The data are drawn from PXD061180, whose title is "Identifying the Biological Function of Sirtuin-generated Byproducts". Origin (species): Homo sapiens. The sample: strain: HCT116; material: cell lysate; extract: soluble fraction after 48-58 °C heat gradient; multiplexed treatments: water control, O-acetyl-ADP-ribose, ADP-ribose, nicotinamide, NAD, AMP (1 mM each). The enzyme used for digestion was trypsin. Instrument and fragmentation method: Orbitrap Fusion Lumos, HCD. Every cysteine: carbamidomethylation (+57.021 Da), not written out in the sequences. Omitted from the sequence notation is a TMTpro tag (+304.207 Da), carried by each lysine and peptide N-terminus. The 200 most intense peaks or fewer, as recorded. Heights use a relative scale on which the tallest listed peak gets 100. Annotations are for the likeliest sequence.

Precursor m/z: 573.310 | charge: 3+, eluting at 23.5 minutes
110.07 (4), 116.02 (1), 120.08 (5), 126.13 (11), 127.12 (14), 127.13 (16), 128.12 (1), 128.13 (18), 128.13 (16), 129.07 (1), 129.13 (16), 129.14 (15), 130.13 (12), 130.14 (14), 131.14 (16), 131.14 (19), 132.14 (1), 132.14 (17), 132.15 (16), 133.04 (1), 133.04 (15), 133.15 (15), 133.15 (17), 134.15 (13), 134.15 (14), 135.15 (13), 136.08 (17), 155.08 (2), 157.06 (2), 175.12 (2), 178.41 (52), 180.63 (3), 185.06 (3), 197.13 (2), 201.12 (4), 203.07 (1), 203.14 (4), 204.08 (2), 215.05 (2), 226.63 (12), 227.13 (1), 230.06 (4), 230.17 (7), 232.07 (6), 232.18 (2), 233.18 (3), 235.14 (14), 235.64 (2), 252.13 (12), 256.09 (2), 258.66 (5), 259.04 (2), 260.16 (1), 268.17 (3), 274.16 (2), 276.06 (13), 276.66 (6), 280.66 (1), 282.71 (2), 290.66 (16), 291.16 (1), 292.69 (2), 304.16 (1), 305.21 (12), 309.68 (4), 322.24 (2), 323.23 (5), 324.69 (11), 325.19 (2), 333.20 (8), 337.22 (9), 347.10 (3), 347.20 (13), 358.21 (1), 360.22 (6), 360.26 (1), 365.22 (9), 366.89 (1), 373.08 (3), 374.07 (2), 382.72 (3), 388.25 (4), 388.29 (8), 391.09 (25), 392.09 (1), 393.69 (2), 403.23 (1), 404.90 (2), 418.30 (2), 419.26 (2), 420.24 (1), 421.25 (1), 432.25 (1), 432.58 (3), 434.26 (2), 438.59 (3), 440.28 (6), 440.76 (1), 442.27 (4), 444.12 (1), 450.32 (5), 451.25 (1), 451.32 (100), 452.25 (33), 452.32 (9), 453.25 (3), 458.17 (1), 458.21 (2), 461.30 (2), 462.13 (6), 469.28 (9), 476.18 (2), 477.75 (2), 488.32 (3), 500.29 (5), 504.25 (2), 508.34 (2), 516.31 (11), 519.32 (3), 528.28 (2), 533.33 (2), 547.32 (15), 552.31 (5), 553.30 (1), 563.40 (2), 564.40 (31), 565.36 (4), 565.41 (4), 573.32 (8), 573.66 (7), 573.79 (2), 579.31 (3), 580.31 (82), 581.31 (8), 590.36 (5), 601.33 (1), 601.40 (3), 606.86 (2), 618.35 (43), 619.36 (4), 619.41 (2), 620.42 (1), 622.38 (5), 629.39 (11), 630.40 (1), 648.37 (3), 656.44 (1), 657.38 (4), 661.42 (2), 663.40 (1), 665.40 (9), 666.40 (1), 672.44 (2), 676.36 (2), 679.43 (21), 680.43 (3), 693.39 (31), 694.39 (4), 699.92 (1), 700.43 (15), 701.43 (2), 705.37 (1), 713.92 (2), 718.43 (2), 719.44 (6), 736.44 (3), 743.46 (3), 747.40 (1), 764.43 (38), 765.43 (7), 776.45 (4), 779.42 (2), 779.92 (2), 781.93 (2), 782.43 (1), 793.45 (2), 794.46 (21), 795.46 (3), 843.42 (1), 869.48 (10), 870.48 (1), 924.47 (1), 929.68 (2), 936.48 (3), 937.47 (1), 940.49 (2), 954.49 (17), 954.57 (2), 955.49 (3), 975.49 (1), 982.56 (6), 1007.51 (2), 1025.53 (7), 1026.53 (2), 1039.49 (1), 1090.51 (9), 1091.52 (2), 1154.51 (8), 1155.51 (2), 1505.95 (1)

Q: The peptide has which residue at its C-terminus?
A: K, that is, lysine.

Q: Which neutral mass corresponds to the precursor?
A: The calculation (m/z − 1.00728) × 3 returns 1716.908 Da.

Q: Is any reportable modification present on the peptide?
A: Yes, this peptide has oxidation on M1.

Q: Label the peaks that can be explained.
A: 126.13 -> reporter ion | 127.12 -> reporter ion | 127.13 -> reporter ion | 128.12 -> reporter ion | 128.13 -> reporter ion | 128.13 -> reporter ion | 129.13 -> reporter ion | 129.14 -> reporter ion | 130.13 -> reporter ion | 130.14 -> reporter ion | 131.14 -> reporter ion | 131.14 -> reporter ion | 132.14 -> reporter ion | 132.14 -> reporter ion | 132.15 -> reporter ion | 133.04 -> imm. C(cam) | 133.15 -> reporter ion | 133.15 -> reporter ion | 134.15 -> reporter ion | 134.15 -> reporter ion | 135.15 -> reporter ion | 204.08 -> int. AC-CO | 232.07 -> int. AC | 276.06 -> int. CD | 282.71 -> y2++ | 305.21 -> cleaved tag | 347.10 -> int. ACD | 391.09 -> int. CDD | 392.09 -> int. CDD 13C | 451.32 -> y1 | 452.25 -> b1 | 452.32 -> y1 13C | 453.25 -> b1 13C | 462.13 -> int. ACDD | 477.75 -> y5++ | 516.31 -> b2-CH4SO | 552.31 -> a2 | 564.40 -> y2 | 565.41 -> y2 13C | 580.31 -> b2 | 581.31 -> b2 13C | 629.39 -> b3-CH4SO | 630.40 -> b3-CH4SO 13C | 661.42 -> y3-H2O | 665.40 -> a3 | 666.40 -> a3 13C | 676.36 -> b3-NH3 | 679.43 -> y3 | 680.43 -> y3 13C | 693.39 -> b3 | 694.39 -> b3 13C | 700.43 -> b4-CH4SO | 701.43 -> b4-CH4SO 13C | 736.44 -> a4 | 747.40 -> b4-NH3 | 764.43 -> b4 | 765.43 -> b4 13C | 776.45 -> y4-H2O | 794.46 -> y4 | 795.46 -> y4 13C | 924.47 -> b5 | 936.48 -> y5-H2O | 937.47 -> y5-H2O 13C | 954.49 -> y5 | 955.49 -> y5 13C | 975.49 -> b6-CH4SO | 1007.51 -> y6-H2O | 1025.53 -> y6 | 1026.53 -> y6 13C | 1039.49 -> b6 | 1090.51 -> b7-CH4SO | 1091.52 -> b7-CH4SO 13C | 1154.51 -> b7 | 1155.51 -> b7 13C

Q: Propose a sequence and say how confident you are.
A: M(+15.99)QLACDDLK
Probability: 99%

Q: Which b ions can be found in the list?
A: b1, b2, b3, b4, b5, b6 and b7.